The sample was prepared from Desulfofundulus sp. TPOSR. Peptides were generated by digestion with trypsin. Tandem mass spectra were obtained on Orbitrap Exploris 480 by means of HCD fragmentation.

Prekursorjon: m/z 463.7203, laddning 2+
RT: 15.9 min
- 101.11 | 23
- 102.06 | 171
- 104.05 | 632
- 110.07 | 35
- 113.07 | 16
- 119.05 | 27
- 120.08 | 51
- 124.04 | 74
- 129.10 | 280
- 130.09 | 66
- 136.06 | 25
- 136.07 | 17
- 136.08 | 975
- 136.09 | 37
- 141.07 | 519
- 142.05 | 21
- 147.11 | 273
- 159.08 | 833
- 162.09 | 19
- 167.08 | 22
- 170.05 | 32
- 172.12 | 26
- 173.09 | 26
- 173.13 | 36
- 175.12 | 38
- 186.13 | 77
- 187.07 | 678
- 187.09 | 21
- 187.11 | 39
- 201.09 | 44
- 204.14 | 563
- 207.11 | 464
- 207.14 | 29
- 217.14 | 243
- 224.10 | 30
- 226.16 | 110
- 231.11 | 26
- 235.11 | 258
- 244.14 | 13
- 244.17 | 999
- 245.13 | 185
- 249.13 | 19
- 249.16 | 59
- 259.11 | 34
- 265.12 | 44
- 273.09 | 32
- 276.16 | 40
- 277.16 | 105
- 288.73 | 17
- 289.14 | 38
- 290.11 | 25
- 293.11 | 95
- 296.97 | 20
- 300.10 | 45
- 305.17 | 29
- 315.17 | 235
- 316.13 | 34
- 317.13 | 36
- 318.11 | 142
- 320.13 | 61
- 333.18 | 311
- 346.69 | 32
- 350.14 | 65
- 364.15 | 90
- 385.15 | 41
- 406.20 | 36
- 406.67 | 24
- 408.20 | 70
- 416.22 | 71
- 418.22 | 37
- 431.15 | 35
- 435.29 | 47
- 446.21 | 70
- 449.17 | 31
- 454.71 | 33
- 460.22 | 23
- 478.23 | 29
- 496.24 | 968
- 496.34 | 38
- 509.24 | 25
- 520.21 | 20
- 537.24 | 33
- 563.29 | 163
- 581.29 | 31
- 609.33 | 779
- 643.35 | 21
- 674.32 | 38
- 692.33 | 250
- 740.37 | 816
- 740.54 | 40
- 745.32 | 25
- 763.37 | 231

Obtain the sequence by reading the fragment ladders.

The precursor at m/z 463.7203 with charge 2+ has a neutral mass of 925.426 Da.

The y ladder begins at 19.018 (water plus a proton) and is read from the C-terminus:
y1 147.11: +128.09 = K
y2 204.14: +57.03 = G
y3 333.18: +129.04 = E
y4 496.24: +163.06 = Y
y5 609.33: +113.09 = L/I
y6 740.37: +131.04 = M
From the last y ion up to MH+: 186.06 = a gap (could be W, or A + D, or E + G, in either order)

b ions: N-terminus first, starting mass one proton (1.007):
b 187.07: +186.06 = a gap (could be W, or A + D, or E + G, in either order)
b 318.11: +131.04 = M

Result: <186.06>MLYEGK, incomplete where a mass is shown. L = Leu or Ile.

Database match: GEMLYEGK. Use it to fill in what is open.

186.06: GE, 186.064 by calculation
Its calculated mass is 925.422 Da, and the precursor gives 925.426.

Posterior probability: 0.99
Interpreted peaks: 101.11 -> immonium K | 102.06 -> immonium E | 104.05 -> immonium M | 129.10 -> y1-H2O | 130.09 -> y1-NH3 | 136.08 -> immonium Y | 147.11 -> y1 | 159.08 -> a2 | 186.13 -> y2-H2O | 187.07 -> b2 | 187.11 -> y2-NH3 | 204.14 -> y2 | 217.14 -> internal-ML-CO | 245.13 -> internal-ML | 249.16 -> internal-LY-CO | 265.12 -> internal-YE-CO | 277.16 -> internal-LY | 290.11 -> a3 | 293.11 -> internal-YE | 300.10 -> b3-H2O | 305.17 -> y5²⁺ | 315.17 -> y3-H2O | 318.11 -> b3 | 333.18 -> y3 | 350.14 -> internal-YEG | 406.20 -> internal-LYE | 408.20 -> internal-MLY | 454.71 -> precursor-H2O²⁺ | 478.23 -> y4-H2O | 496.24 -> y4 | 537.24 -> internal-EMLY | 609.33 -> y5 | 740.37 -> y6